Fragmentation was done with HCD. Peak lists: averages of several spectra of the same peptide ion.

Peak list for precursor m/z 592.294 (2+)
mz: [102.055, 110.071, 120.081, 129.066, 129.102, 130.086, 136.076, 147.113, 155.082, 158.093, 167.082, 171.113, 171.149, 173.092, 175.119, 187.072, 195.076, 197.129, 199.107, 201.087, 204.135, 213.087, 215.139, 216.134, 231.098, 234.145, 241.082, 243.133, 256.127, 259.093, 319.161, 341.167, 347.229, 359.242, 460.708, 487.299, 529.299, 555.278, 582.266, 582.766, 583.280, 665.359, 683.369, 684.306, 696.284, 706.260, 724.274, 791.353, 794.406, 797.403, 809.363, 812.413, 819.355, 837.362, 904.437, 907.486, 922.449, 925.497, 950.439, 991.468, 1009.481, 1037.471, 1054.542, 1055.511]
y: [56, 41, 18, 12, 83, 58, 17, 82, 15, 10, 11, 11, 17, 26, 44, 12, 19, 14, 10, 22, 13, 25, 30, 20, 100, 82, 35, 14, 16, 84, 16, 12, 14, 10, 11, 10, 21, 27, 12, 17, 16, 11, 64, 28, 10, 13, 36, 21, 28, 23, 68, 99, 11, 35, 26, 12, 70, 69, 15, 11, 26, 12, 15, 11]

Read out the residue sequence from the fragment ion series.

Since the precursor at m/z 592.294 has charge 2+, its neutral mass is 1182.573 Da.

Here is the y series, read from the C-terminus and starting from water plus a proton (19.018):
y1 147.113: +128.095 = K
y2 234.145: +87.032 = S
y3 347.229: +113.084 = L/I
y ion 812.413: +465.184 = a gap, not read here
y ion 925.497: +113.084 = L/I
y ion 1054.542: +129.045 = E
Subtract the last y ion from the whole peptide (MH+): 129.04 = E

The b series is read from the N-terminus and starts from a proton (1.007):
b2 259.093: +258.086 = tentatively E + E
b ion 724.274: +465.181 = a gap, not read here
b ion 837.362: +113.088 = L/I
b ion 950.439: +113.077 = L/I
b ion 1037.471: +87.032 = S
Last b -> MH+ - H2O (whole peptide): 128.10 = K

Between the cleavages of b 724.274 and y 812.413, by the precursor mass: 352.10 = a gap, not read here

Result: EEL(352.10 Da)LLSK, incomplete where a mass is shown. Any L could be I.

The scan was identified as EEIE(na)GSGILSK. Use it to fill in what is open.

The gap of 352.10 is E(na)GSG, calculated 352.099.
Calculated mass 1182.574 Da; observed 1182.573 Da.

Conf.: confident, 99%
Peak labels: 102.055 a1; 129.102 y1-H2O; 130.086 y1-NH3; 147.113 y1; 171.113 int. GI; 215.139 int. EI-CO; 216.134 y2-H2O; 231.098 a2; 234.145 y2; 241.082 b2-H2O; 243.133 int. EI; 259.093 b2; 347.229 y3; 696.284 a7; 706.260 b7-H2O; 724.274 b7; 794.406 y8-H2O; 809.363 a8; 812.413 y8; 819.355 b8-H2O; 837.362 b8; 907.486 y9-H2O; 922.449 a9; 925.497 y9; 950.439 b9; 1009.481 a10; 1037.471 b10; 1054.542 y10